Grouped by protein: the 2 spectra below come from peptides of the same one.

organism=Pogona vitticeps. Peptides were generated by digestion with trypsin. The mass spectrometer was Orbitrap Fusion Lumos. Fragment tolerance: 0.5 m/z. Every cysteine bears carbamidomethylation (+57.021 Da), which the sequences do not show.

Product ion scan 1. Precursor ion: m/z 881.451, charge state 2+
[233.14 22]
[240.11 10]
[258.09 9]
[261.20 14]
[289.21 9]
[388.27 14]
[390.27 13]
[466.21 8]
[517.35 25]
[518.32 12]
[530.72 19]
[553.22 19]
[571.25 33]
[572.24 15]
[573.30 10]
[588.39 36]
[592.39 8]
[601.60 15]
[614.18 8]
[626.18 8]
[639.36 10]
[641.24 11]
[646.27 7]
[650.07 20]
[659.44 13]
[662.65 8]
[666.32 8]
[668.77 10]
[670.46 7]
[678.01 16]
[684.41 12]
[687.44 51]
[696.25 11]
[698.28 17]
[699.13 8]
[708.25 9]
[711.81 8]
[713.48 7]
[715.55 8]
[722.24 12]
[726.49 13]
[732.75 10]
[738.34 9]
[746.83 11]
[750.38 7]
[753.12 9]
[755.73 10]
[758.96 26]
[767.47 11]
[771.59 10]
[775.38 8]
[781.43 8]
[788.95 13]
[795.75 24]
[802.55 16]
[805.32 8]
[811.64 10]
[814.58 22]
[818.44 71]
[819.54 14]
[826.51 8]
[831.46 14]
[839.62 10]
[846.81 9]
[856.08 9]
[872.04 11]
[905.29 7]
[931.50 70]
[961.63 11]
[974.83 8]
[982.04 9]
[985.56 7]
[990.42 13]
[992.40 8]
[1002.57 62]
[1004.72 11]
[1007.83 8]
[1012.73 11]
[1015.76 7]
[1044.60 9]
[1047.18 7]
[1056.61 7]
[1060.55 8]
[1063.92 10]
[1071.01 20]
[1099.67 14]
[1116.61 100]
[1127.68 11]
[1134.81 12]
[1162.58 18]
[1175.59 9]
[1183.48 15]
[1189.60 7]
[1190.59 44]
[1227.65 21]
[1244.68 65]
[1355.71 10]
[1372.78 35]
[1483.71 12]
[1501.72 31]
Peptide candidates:
1) FLEQQNALMVAEVNR, firm, 99%
Interpreted peaks: a2 (233.14) | b2 (261.20) | y2 (289.21) | y3 (388.27) | b3 (390.27) | y4 (517.35) | b4 (518.32) | y5 (588.39) | b5 (646.27) | y6-NH3 (670.46) | y6 (687.44) | y7 (818.44) | y7 iso1 (819.54) | b7 (831.46) | y8 (931.50) | y9-NH3 (985.56) | y9 (1002.57) | y10 (1116.61) | b11-H2O or y11-NH3 (1227.65) | y11 (1244.68) | y12-NH3 (1355.71) | y12 (1372.78) | y13 (1501.72)

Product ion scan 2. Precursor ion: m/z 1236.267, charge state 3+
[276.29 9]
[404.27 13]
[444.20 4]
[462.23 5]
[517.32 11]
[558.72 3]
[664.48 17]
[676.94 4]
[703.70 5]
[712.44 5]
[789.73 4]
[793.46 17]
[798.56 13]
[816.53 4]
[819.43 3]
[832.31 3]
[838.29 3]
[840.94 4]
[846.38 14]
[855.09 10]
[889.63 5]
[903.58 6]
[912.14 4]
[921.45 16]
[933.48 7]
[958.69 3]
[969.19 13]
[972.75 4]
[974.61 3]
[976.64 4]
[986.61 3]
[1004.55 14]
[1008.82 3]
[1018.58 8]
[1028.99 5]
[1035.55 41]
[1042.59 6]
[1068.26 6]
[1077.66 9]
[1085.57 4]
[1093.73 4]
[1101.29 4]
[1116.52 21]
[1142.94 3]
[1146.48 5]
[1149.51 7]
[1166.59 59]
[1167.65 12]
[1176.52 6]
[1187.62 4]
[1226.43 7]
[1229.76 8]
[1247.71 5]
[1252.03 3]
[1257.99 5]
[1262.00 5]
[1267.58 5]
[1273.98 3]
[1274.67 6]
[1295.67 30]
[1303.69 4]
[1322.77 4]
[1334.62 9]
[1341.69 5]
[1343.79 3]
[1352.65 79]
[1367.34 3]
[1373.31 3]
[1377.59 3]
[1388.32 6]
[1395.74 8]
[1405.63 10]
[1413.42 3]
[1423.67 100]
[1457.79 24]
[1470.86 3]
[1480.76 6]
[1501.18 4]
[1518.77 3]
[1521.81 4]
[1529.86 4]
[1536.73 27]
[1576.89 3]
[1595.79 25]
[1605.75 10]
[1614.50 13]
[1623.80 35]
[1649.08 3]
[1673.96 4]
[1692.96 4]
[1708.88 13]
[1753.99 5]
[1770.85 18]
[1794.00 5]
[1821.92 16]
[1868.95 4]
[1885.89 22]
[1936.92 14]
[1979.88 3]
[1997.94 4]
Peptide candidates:
1) ASYSAPLRSAYQGAGDLLDFSLADAMNQEFLQTR, firm, 99%
Interpreted peaks: y2 (276.29) | y3 (404.27) | b5-H2O (462.23) | y4 (517.32) | y5 (664.48) | y6 (793.46) | b16++ (798.56) | b8 (846.38) | b17++ (855.09) | y7-H2O (903.58) | y7 (921.45) | b9 (933.48) | b19++ (969.19) | b10-H2O (986.61) | b10 (1004.55) | y8-NH3 (1018.58) | y8 (1035.55) | b20++ (1042.59) | y9 (1166.59) | b12 (1295.67) | b13-H2O or y11-H2O (1334.62) | y11 or b13 (1352.65) | a14 (1395.74) | y12-H2O or b14-H2O (1405.63) | y12 (1423.67) | b28++ (1457.79) | b15 (1480.76) | y13-H2O (1518.77) | y13 (1536.73) | b16 or b30++ (1595.79) | y14-H2O (1605.75) | y29++ (1614.50) | y14 (1623.80) | b17 (1708.88) | y15 (1770.85) | b18 (1821.92) | y16-NH3 (1868.95) | y16 (1885.89) | b19 (1936.92)

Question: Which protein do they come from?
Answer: Desmin (DES, A0A6J0THG0).

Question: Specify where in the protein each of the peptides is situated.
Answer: ASYSAPLRSAYQGAGDLLDFSLADAMNQEFLQTR (64-97), FLEQQNALMVAEVNR (120-134).

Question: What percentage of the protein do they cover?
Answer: The sequence coverage is 49 of 462 residues, equal to 11%.